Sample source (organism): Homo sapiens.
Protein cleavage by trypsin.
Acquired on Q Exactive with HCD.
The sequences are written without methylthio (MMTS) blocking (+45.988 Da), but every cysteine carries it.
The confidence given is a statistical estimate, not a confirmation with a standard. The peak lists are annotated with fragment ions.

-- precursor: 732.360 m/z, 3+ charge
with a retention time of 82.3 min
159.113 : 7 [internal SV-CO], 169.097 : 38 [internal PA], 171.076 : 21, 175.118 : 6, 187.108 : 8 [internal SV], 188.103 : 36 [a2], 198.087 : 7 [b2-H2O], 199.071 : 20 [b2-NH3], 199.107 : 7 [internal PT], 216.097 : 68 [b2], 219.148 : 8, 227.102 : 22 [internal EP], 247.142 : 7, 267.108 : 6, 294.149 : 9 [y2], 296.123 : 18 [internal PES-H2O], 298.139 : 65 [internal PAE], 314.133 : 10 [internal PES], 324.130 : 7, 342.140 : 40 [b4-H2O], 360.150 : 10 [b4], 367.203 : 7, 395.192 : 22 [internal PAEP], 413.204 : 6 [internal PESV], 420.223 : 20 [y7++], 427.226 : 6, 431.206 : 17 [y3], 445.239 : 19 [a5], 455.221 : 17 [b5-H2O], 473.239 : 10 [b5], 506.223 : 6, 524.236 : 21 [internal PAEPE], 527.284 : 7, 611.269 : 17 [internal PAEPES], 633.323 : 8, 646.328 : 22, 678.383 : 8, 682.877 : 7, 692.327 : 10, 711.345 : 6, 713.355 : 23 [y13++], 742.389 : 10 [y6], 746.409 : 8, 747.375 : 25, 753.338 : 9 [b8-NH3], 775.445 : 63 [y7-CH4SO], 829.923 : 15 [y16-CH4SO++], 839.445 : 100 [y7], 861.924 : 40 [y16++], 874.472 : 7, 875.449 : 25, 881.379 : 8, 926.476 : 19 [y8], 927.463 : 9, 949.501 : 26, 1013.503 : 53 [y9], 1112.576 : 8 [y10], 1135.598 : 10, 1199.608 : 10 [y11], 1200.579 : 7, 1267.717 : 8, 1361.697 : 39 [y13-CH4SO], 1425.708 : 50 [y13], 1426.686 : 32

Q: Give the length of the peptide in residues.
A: Length: 21 residues.

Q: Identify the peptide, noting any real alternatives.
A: NTSGLPAEPESVSSPPTLHM[+15.9949]K, very high, 99%